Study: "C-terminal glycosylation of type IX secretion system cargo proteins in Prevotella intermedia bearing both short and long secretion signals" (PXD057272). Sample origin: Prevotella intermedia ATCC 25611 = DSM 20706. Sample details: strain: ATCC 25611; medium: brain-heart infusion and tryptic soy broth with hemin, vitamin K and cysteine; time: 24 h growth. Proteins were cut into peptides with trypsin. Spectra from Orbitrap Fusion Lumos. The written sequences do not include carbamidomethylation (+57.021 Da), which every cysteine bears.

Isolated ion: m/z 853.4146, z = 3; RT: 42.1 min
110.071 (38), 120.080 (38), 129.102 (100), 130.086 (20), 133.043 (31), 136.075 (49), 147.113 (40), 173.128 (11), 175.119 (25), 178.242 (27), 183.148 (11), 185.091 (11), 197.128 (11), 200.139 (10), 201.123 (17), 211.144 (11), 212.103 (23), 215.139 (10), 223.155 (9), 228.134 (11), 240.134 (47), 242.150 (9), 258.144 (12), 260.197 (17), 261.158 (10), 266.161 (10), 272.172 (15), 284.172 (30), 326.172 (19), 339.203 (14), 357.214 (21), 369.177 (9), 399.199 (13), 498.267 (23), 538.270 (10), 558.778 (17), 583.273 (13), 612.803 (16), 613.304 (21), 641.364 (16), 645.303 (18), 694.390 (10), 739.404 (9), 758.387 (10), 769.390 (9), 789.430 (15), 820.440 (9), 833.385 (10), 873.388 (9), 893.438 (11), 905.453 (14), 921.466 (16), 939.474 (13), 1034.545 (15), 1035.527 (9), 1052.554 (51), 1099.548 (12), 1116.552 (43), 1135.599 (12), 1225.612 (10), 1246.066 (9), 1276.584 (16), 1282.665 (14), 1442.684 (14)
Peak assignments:
110.071  H immonium
120.080  F immonium
129.102  y1-H2O
130.086  y1-NH3
133.043  C(cam) immonium
147.113  y1
183.148  internal PL-CO
197.128  internal LT-H2O
211.144  internal PL
212.103  internal PN
215.139  internal LT
240.134  b2-H2O
258.144  b2
261.158  internal FL
266.161  y2-H2O
284.172  y2
326.172  internal PLD
339.203  b3-H2O
357.214  b3
399.199  y3
498.267  y4
558.778  y9²⁺
645.303  y5
694.390  y6-CH4SO
739.404  b7
758.387  y6
905.453  y7
921.466  b9-H2O
939.474  b9
1034.545  b10-H2O
1035.527  b10-NH3
1052.554  b10
1116.552  y9
1135.599  b11-H2O
1276.584  y10
1282.665  b12
1442.684  b13
Proposed peptides: {"EKVGPLDAELTECPNFLM[+15.9949]VDHK": "very high, 99%"}
Precursor mass error: +1.1 ppm | Bond coverage: 14 of 21 | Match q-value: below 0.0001 | Protein's organism: Prevotella intermedia | Precursor neutral mass: 2557.222 Da | Residues the ladder does not order: E1-K2, G4-D7, A8-E9, T11-E12, P14-N15